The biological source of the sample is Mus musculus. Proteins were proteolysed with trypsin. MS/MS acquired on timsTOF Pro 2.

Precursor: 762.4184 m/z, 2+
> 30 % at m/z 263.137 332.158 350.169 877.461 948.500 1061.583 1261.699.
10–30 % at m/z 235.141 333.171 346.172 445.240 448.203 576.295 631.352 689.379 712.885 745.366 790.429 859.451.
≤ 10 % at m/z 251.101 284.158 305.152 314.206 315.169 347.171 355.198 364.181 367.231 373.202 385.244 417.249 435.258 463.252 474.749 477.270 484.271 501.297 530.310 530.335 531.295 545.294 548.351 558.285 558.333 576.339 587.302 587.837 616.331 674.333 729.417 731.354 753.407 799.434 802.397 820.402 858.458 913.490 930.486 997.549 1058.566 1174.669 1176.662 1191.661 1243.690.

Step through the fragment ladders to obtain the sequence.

Taking the precursor at m/z 762.4184 with its charge of 2+, we get a neutral mass of 1522.822 Da.

For the y series, read from the C-terminus and start from water plus a proton (19.018):
y 448.203: +429.185 = an unassigned stretch
y 576.295: +128.092 = K
y 689.379: +113.084 = L/I
y 790.429: +101.050 = T
y 877.461: +87.032 = S
y 948.500: +71.039 = A
y 1061.583: +113.083 = L/I
y 1174.669: +113.086 = L/I
y 1261.699: +87.030 = S
From the final y ion to the full peptide (MH+): 262.13 = a gap that may be V + Y (this step gives no order)

We read the b series from the N-terminus, starting from a proton (1.007):
b2 263.137: +262.130 = a gap that may be V + Y (this step gives no order)
b3 350.169: +87.032 = S
b4 463.252: +113.083 = L/I
b5 576.339: +113.087 = L/I
b 1191.661: +615.322 = an unassigned stretch
What is left from the last b ion to MH+ less water: 314.16 = a gap that may be K + W (this step gives no order)

Joining the ladders at b 1191.661 and y 448.203: 115.03 = D

These steps get as far as [gap 262.130]SLLASTLKD[gap 314.16], leaving the gaps open. Any L could be I.

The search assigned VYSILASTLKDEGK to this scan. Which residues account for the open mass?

VY accounts for the 262.130 gap (calc. 262.132).
EGK accounts for the 314.16 gap (calc. 314.159).
Peptide mass: 1522.824 Da (calculated).

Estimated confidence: 0.99
Annotation: 448.203 -> y4, 576.295 -> y5, 689.379 -> y6, 790.429 -> y7, 877.461 -> y8, 948.500 -> y9, 474.749 -> y9²⁺, 1061.583 -> y10, 531.295 -> y10²⁺, 1174.669 -> y11, 587.837 -> y11²⁺, 1261.699 -> y12, 631.352 -> y12²⁺, 712.885 -> y13²⁺, 263.137 -> b2, 350.169 -> b3, 463.252 -> b4, 576.339 -> b5, 1191.661 -> b11, 315.169 -> y3-H2O, 558.285 -> y5-H2O, 859.451 -> y8-H2O, 930.486 -> y9-H2O, 1243.690 -> y12-H2O, 332.158 -> b3-H2O, 445.240 -> b4-H2O, 558.333 -> b5-H2O, 530.310 -> b10-NH3²⁺, 235.141 -> a2, 435.258 -> a4, 753.407 -> prec-H2O²⁺, 251.101 -> int. YS, 314.206 -> int. SIL, 385.244 -> int. SILA, 477.270 -> int. YSIL